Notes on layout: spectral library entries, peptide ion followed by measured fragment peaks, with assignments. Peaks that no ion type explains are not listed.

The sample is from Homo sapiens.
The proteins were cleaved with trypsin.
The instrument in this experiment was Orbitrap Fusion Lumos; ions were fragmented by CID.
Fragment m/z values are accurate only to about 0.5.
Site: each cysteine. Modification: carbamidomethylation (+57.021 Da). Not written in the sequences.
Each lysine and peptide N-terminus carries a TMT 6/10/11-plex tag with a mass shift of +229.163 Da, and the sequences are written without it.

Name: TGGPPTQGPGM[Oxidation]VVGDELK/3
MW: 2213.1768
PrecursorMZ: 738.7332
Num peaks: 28
376.3 70 y1+
377.3 20 y1+ isotope
445.4 24 b3+ or y6++
463.4 8 b8++
489.4 47 y2+
490.4 17 y2+ isotope
540.6 8 b10++
614.0 63 b11++
618.4 23 y3+
645.7 28 y10++
654.5 12 b12-H2O++
663.7 100 b12++
674.2 53 y11++
704.0 30 b13-H2O++
712.8 45 b13++
733.5 16 y4+
772.5 11 y5-H2O+
790.5 80 y5+
791.5 50 y5+ isotope
863.9 70 b16++
868.5 49 b7+
869.5 28 b7+ isotope
885.9 11 y15++
889.6 33 y6+
890.5 23 y6+ isotope
911.2 15 b17-H2O++
919.9 16 b17++
925.7 18 b8+
Confidence: high